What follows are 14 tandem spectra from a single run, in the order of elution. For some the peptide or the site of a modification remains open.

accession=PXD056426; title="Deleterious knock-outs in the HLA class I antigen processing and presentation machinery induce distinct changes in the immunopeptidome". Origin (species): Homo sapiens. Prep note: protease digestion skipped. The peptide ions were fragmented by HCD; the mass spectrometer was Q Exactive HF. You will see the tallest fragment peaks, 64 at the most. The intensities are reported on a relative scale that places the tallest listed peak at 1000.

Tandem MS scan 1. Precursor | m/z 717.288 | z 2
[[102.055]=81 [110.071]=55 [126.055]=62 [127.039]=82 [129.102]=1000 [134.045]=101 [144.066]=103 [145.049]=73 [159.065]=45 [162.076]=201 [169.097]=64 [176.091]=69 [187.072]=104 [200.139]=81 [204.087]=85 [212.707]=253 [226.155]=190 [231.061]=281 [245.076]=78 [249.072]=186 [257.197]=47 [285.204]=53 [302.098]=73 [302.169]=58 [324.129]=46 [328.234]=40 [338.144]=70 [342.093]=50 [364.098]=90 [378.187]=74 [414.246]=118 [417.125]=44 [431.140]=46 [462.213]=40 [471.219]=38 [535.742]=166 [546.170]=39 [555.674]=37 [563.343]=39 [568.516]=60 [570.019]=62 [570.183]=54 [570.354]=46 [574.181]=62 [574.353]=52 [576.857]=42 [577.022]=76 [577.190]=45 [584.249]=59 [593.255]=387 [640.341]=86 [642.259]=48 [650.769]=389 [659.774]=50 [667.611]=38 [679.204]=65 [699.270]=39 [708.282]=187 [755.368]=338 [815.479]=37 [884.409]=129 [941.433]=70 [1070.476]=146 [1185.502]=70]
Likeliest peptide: KREPEDEGEDDD [99%]
Elemental formula: C55H84N16O29; Precursor neutral mass: 1432.561 Da
Explained peaks:
102.06 → imm. E
134.05 → y(1)
187.07 → int. EG
231.06 → y(2)-H2O
245.08 → int. ED
249.07 → y(2)
285.20 → b(2)
302.10 → int. DEG
364.10 → y(3)
378.19 → b(6)²⁺
414.25 → b(3)
417.13 → int. GEDD
431.14 → int. EDEG
462.21 → b(8)-H2O²⁺
471.22 → b(8)²⁺
535.74 → b(9)²⁺
584.25 → b(10)-H2O²⁺
593.26 → b(10)²⁺
640.34 → b(5)
642.26 → b(11)-NH3²⁺
650.77 → b(11)²⁺
679.20 → y(6)
708.28 → parent-H2O²⁺
755.37 → b(6)
884.41 → b(7)
941.43 → b(8)
1070.48 → b(9)
1185.50 → b(10)

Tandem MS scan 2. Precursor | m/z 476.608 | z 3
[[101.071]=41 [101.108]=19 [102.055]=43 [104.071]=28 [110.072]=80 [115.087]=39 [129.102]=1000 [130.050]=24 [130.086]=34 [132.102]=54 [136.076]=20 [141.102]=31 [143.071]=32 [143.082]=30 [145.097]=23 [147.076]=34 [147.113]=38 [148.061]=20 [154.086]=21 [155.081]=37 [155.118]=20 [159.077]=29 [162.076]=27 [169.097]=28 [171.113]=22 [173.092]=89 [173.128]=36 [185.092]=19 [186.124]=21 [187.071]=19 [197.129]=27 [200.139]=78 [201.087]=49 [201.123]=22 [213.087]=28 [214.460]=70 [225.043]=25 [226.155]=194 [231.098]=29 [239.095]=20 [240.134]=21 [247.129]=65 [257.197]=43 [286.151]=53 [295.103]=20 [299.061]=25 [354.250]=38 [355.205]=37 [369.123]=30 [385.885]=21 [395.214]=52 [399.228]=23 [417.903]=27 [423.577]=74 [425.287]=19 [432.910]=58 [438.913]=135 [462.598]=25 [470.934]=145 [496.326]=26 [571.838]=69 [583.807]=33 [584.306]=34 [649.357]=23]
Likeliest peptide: no confident match
Precursor neutral mass: 1426.802 Da

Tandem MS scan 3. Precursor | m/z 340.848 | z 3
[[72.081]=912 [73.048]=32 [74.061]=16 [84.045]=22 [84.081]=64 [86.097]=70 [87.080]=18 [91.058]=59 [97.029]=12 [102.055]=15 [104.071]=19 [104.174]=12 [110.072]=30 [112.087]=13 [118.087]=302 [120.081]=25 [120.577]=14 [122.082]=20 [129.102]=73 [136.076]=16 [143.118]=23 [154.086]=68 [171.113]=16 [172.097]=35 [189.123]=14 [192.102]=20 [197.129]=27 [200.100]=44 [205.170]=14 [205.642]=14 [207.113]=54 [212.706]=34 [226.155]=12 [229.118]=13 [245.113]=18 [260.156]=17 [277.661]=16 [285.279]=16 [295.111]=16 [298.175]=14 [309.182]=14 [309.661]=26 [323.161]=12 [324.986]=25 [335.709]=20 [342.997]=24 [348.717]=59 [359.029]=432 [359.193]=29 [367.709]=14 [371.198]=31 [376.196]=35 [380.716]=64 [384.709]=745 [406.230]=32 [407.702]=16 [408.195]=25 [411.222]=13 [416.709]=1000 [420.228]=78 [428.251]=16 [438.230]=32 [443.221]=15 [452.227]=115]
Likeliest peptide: RM[+15.9949]ASRVDAV [60%]; or RM[+15.9949]SARVDAV [15%]; or other [25%]
Precursor neutral mass: 1019.522 Da
Explained peaks under the best match:
72.08 → imm. V
112.09 → imm. R-NH3
118.09 → y(1)
171.11 → y(2)-H2O
189.12 → y(2)
309.66 → b(5)²⁺
359.19 → b(6)²⁺
407.70 → b(7)-H2O²⁺
408.20 → b(7)-NH3²⁺
416.71 → b(7)²⁺
443.22 → b(8)-H2O²⁺
452.23 → b(8)²⁺

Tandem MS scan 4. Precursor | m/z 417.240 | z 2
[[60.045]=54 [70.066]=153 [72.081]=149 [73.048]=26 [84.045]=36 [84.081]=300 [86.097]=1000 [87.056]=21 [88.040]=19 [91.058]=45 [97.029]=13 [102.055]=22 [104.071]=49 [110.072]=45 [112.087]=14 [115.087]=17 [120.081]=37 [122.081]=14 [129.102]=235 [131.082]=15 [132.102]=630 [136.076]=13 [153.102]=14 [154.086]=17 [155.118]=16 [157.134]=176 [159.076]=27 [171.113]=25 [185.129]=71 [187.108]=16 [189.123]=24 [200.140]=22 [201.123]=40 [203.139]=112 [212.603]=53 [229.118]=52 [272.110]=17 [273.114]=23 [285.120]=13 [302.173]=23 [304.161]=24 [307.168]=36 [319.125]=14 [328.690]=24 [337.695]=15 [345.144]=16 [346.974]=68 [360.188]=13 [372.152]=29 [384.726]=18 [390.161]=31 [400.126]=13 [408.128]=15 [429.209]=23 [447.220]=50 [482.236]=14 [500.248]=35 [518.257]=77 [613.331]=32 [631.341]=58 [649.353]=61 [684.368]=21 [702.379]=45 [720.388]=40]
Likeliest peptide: LAKSSGSAL [70%]; or TGSGKSLAL [5%]; or other [25%]
Precursor neutral mass: 832.465 Da
Explained peaks under the best match:
60.05 → imm. S
84.08 → imm. K-NH3
86.10 → imm. L/I
131.08 → int. SA-CO
132.10 → y(1)
157.13 → a(2)
159.08 → int. SA
185.13 → b(2)
200.14 → int. AK
203.14 → y(2)
307.17 → b(7)-H2O²⁺
319.13 → int. SSGS
360.19 → int. KSSG
613.33 → b(7)-H2O
631.34 → b(7)
649.35 → y(7)
684.37 → b(8)-H2O
702.38 → b(8)
720.39 → y(8)

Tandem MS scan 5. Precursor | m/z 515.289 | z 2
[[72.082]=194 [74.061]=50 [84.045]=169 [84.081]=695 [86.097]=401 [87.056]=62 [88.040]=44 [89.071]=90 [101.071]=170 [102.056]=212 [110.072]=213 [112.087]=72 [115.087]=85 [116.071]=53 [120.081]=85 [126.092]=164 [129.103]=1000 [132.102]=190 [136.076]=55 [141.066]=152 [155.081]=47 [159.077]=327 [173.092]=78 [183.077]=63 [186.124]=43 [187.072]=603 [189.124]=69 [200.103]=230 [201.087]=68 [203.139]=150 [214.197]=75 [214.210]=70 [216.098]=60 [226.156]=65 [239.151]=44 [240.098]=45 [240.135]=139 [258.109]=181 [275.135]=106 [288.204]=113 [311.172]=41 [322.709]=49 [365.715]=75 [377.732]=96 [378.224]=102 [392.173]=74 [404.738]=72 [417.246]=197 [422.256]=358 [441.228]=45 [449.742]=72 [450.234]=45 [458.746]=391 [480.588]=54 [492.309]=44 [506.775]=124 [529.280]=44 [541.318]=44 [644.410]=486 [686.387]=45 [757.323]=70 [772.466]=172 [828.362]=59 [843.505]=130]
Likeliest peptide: GEAQKVERL [95%]
Elemental formula: C43H76N14O15; Precursor neutral mass: 1028.563 Da
Explained peaks:
72.08 → imm. V
84.05 → imm. E-H2O
84.08 → imm. K-NH3
86.10 → imm. L/I
101.07 → imm. Q
102.06 → imm. E
112.09 → imm. R-NH3
132.10 → y(1)
159.08 → a(2)
173.09 → int. EA-CO
183.08 → int. EA-H2O
187.07 → b(2)
200.10 → int. AQ
201.09 → int. EA
240.10 → b(3)-H2O
258.11 → b(3)
288.20 → y(2)
322.71 → y(5)²⁺
377.73 → y(6)-H2O²⁺
378.22 → y(6)-NH3²⁺
417.25 → y(3)
422.26 → y(7)²⁺
441.23 → b(8)-NH3²⁺
449.74 → b(8)²⁺
506.78 → parent-NH3²⁺
644.41 → y(5)
772.47 → y(6)
843.51 → y(7)

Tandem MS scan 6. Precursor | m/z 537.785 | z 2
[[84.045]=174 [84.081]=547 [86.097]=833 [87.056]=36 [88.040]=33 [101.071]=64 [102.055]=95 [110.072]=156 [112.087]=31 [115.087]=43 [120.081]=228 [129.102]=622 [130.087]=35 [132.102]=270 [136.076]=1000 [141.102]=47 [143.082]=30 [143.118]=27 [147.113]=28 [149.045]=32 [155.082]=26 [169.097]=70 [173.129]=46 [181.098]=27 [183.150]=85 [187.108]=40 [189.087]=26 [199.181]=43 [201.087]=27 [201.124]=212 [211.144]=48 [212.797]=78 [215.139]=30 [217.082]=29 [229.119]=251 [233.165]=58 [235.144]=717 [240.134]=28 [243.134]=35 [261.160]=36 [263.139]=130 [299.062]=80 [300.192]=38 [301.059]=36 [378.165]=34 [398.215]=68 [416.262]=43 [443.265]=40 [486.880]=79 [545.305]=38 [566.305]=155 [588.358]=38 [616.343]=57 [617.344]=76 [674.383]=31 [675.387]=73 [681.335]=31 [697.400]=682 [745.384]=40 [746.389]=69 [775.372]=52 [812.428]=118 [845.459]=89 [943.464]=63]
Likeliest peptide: YVDPRGSPAL [35%]; or other [65%]
Precursor neutral mass: 1073.555 Da
Explained peaks:
86.10 → imm. L/I
88.04 → imm. D
112.09 → imm. R-NH3
132.10 → y(1)
136.08 → imm. Y
141.10 → int. PA-CO
169.10 → int. PA
235.14 → a(2)
263.14 → b(2)
300.19 → y(3)
378.17 → b(3)
398.22 → int. PRGS
566.31 → int. PRGSPA
697.40 → y(7)
775.37 → b(7)
812.43 → y(8)
943.46 → b(9)

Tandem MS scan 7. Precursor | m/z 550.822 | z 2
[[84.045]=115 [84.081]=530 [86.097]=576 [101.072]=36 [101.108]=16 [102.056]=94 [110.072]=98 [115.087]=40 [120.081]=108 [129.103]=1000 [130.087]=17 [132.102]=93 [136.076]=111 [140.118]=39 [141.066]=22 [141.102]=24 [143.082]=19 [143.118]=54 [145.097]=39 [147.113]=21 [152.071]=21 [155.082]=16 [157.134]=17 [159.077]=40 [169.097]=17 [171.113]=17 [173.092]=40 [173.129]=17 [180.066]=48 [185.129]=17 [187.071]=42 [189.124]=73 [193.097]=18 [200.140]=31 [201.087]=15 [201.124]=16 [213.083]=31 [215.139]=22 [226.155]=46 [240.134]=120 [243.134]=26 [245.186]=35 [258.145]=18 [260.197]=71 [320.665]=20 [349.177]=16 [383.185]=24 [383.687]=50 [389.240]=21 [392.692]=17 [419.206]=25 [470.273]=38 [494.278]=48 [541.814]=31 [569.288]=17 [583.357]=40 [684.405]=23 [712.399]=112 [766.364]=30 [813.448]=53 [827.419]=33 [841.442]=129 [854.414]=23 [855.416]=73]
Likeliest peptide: RLAELEEKL [40%]; or RLEALEEKI [35%]; or other [25%]
Precursor neutral mass: 1099.629 Da
Explained peaks under the best match:
84.05 → imm. E-H2O
84.08 → imm. K-NH3
86.10 → imm. L/I
101.11 → imm. K
102.06 → imm. E
132.10 → y(1)
260.20 → y(2)
389.24 → y(3)
470.27 → b(4)
541.81 → parent-H2O²⁺
583.36 → b(5)
684.41 → a(6)
712.40 → b(6)
813.45 → a(7)
841.44 → b(7)

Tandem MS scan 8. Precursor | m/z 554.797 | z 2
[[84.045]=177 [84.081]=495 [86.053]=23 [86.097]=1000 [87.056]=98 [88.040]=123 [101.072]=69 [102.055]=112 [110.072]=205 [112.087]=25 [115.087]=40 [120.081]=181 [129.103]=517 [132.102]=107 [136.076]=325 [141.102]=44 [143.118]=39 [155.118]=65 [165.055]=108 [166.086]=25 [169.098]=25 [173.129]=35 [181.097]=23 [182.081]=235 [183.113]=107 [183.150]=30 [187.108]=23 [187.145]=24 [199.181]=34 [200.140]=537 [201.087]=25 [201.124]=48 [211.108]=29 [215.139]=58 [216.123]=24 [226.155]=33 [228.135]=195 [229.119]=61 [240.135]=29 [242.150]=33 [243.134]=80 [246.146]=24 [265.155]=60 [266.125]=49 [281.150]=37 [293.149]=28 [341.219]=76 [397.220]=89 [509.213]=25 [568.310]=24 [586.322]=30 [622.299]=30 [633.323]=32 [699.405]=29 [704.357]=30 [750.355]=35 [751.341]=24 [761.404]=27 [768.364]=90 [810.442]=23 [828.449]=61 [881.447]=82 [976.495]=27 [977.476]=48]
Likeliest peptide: NLLNEQHQI [70%]; or other [30%]
Precursor neutral mass: 1107.579 Da
Explained peaks:
84.05 → imm. E-H2O
86.10 → imm. L/I
87.06 → a(1)
101.07 → imm. Q
102.06 → imm. E
110.07 → imm. H
132.10 → y(1)
200.14 → a(2)
211.11 → b(2)-NH3
228.14 → b(2)
242.15 → y(2)-H2O
243.13 → y(2)-NH3
266.13 → int. QH
341.22 → b(3)
397.22 → y(3)
509.21 → int. NEQH
750.36 → y(6)-H2O
751.34 → y(6)-NH3
768.36 → y(6)
881.45 → y(7)
977.48 → b(8)

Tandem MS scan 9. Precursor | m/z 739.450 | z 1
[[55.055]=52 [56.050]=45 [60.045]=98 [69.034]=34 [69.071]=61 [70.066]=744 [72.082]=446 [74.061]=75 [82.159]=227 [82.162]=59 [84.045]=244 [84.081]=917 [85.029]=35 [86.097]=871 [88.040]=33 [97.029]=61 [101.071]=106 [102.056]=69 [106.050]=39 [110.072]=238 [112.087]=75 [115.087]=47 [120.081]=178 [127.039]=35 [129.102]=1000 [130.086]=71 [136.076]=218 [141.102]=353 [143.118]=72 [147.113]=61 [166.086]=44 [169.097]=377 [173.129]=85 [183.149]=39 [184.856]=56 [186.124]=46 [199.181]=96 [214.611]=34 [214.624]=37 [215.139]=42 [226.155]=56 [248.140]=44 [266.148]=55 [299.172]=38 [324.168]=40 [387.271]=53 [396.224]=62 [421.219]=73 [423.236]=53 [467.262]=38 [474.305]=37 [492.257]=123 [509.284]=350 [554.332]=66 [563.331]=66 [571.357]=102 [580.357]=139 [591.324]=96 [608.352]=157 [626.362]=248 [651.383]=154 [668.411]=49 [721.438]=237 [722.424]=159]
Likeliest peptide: APPSRVL [90%]
Elemental formula: C33H58N10O9; Precursor neutral mass: 738.443 Da
Explained peaks:
60.05 → imm. S
70.07 → imm. P
72.08 → imm. V
86.10 → imm. L/I
112.09 → imm. R-NH3
141.10 → a(2)
169.10 → b(2)
266.15 → b(3)
387.27 → y(3)
474.31 → y(4)
492.26 → b(5)-NH3
509.28 → b(5)
554.33 → y(5)-NH3
571.36 → y(5)
580.36 → a(6)
591.32 → b(6)-NH3
608.35 → b(6)
651.38 → y(6)-NH3
668.41 → y(6)
721.44 → parent-H2O
722.42 → parent-NH3

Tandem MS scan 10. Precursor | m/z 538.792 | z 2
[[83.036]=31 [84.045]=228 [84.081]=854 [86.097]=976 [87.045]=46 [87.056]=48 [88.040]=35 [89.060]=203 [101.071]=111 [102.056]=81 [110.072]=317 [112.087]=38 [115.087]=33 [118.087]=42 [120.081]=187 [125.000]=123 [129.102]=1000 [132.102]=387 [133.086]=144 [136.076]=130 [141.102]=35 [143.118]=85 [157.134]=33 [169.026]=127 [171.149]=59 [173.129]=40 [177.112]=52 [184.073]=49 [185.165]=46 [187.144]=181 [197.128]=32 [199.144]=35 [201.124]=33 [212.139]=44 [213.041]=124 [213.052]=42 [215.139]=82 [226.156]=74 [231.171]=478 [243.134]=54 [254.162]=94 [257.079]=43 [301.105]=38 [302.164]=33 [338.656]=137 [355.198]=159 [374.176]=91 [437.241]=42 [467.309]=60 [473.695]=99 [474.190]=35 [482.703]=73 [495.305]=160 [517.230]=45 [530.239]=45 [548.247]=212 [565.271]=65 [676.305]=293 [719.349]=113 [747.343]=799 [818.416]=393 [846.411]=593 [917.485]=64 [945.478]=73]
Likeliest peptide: not identified
Precursor neutral mass: 1075.569 Da

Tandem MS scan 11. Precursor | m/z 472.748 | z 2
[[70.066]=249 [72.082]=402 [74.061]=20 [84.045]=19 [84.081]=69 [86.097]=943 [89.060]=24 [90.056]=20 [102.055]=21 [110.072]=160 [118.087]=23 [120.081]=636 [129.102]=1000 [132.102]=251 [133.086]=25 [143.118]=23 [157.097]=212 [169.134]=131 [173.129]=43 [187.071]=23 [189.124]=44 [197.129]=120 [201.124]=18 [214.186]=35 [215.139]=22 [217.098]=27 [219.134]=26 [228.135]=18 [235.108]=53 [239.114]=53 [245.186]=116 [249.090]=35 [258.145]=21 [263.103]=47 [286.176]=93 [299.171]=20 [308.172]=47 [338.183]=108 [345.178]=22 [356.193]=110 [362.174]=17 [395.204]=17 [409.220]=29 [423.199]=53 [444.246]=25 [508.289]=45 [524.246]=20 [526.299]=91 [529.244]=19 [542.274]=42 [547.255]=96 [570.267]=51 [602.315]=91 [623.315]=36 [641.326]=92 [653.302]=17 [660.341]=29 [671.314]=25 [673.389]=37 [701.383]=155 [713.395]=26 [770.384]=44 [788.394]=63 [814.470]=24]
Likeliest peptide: GVFDGLHTV [98%]
Elemental formula: C43H65N11O13; Precursor neutral mass: 943.481 Da
Explained peaks:
72.08 → imm. V
74.06 → imm. T
86.10 → imm. L/I
110.07 → imm. H
118.09 → y(1)
120.08 → imm. F
129.10 → a(2)
157.10 → b(2)
201.12 → y(2)-H2O
219.13 → y(2)
235.11 → int. FD-CO
239.11 → int. HT
263.10 → int. FD
308.17 → int. GLH
338.18 → y(3)-H2O
356.19 → y(3)
362.17 → int. VFD
409.22 → int. GLHT
423.20 → int. DGLH
508.29 → y(5)-H2O
526.30 → y(5)
623.32 → y(6)-H2O
641.33 → y(6)
770.38 → y(7)-H2O
788.39 → y(7)

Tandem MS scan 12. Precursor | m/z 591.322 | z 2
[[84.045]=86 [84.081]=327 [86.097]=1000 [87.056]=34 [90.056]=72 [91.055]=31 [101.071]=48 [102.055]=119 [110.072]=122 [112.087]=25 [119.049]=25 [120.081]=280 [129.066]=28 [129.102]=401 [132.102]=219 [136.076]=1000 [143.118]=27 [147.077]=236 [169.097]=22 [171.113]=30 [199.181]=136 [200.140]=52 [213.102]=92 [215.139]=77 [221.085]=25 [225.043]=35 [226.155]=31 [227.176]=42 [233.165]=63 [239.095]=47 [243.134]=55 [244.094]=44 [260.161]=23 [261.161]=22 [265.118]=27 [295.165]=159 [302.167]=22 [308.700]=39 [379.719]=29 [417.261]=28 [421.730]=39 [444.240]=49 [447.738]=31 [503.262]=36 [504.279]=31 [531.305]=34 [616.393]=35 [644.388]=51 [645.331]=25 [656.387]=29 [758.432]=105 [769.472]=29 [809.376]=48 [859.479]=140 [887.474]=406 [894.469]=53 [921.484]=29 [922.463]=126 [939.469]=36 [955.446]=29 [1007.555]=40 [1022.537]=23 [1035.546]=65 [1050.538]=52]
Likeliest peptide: FLRNINEYL [95%]
Elemental formula: C55H84N14O15; Precursor neutral mass: 1180.629 Da
Explained peaks:
84.05 → imm. E-H2O
86.10 → imm. L/I
87.06 → imm. N
102.06 → imm. E
112.09 → imm. R-NH3
120.08 → imm. F
132.10 → y(1)
136.08 → imm. Y
233.17 → a(2)
244.09 → int. NE
261.16 → b(2)
295.17 → y(2)
379.72 → b(6)²⁺
417.26 → b(3)
444.24 → b(7)²⁺
531.31 → b(4)
616.39 → a(5)
644.39 → b(5)
758.43 → b(6)
859.48 → a(7)
887.47 → b(7)
921.48 → y(7)
1022.54 → a(8)
1050.54 → b(8)

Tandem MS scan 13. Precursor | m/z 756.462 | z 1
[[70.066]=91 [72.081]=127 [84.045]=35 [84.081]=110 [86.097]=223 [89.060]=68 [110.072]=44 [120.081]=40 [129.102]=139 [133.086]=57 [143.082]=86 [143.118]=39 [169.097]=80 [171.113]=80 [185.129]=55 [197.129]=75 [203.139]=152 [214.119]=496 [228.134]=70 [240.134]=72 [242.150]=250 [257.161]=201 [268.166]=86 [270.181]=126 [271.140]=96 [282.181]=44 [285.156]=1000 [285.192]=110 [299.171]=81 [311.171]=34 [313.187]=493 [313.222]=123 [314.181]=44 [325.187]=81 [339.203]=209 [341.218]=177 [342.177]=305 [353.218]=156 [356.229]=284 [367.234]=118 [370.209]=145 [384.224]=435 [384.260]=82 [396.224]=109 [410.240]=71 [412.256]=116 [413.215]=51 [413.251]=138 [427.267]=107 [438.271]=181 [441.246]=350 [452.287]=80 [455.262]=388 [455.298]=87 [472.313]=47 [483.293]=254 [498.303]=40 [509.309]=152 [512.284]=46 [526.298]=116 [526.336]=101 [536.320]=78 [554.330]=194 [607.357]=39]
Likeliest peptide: AAAAVGLAL [85%]; or LGAAAVAAL [5%]
Elemental formula: C34H61N9O10; Precursor neutral mass: 755.455 Da
Explained peaks under the best match:
72.08 → imm. V
86.10 → imm. L/I
143.08 → b(2)
185.13 → y(2)-H2O
203.14 → y(2)
214.12 → b(3)
228.13 → int. AVG
242.15 → int. AAV
257.16 → a(4)
270.18 → int. VGL
285.16 → b(4)
299.17 → int. AAVG
313.19 → int. AAAV
341.22 → int. AVGL
356.23 → a(5)
384.22 → b(5)
413.25 → a(6)
441.25 → b(6)
472.31 → y(5)
526.34 → a(7)
536.32 → b(7)-H2O
554.33 → b(7)
607.36 → b(8)-H2O

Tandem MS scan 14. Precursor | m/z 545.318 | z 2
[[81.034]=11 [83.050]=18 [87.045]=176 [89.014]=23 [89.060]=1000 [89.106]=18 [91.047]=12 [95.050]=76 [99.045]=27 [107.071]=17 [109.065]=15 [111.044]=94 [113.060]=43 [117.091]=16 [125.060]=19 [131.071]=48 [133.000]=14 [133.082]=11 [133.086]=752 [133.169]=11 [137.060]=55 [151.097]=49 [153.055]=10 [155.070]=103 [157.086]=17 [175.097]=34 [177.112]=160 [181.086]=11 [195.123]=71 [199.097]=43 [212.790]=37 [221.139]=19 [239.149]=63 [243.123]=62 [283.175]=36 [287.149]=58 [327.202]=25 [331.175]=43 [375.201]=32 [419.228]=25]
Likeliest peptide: no peptide assigned
Precursor neutral mass: 1088.621 Da